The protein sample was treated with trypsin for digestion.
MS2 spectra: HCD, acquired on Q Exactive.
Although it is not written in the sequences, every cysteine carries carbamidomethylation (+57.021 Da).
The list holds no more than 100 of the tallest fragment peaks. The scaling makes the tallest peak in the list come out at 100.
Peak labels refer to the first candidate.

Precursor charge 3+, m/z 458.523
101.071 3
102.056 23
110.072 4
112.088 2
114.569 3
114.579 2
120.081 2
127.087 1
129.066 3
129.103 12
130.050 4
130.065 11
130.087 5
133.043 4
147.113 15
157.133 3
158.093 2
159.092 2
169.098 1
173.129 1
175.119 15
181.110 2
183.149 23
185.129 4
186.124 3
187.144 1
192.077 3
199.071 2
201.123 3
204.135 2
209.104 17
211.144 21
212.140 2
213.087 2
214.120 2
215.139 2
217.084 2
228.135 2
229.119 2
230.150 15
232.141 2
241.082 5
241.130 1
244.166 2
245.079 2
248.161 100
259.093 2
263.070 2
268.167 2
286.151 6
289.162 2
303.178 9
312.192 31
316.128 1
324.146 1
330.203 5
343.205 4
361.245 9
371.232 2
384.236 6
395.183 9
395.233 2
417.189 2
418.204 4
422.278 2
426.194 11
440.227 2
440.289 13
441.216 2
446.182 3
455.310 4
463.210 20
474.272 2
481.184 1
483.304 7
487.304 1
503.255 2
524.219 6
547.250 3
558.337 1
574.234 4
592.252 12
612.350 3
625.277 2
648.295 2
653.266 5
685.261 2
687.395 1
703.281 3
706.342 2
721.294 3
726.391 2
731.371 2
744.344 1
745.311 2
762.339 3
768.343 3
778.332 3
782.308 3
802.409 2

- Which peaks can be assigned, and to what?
  175.12 (y1 +R), 303.18 (y2 +Q), 463.21 (y3 +C), 592.25 (y4 +E), 721.29 (y5 +E), 209.10 (b2 +AH), 395.18 (b3 +W), 653.27 (b5 +EE), 782.31 (b6 +E), 158.09 (y1-NH3), 286.15 (y2-NH3), 446.18 (y3-NH3), 703.28 (y5-H2O), 481.18 (y7-H2O(2+)), 181.11 (a2), 625.28 (a5), 101.07 (Imm-Q), 102.06 (Imm-E), 110.07 (Imm-H), 112.09 (Imm-R-NH3), 133.04 (Imm-C(cam)), 159.09 (Imm-W)

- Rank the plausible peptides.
  AHWEEEECQR (0.99)

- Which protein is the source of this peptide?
  Enolase-phosphatase E1 (ENOPH1, A0A1L1RQM2, Gallus gallus), residues 92 to 101.